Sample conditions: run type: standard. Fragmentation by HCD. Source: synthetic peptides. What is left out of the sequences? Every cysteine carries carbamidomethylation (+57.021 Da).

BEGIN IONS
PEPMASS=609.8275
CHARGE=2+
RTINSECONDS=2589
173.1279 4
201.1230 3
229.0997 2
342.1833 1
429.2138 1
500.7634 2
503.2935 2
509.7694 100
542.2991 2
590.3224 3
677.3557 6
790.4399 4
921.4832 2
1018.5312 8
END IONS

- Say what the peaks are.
  503.29,y5
590.32,y6
677.36,y7
790.44,y8
921.48,y9
1018.53,y10
509.77,y10 2+
201.12,b2
429.21,b4
542.30,b5
500.76,y10-H2O 2+
173.13,a2
229.10,int(PM)
342.18,int(LPM)

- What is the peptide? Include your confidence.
  1. SLPMLSSGLTGR: 99%

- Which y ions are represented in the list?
  y5, y6, y7, y8, y9 and y10.

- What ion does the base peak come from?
  The peak at m/z 509.7694 is the ion y10 2+, which here means the last 10 residues (PMLSSGLTGR), charge 2+.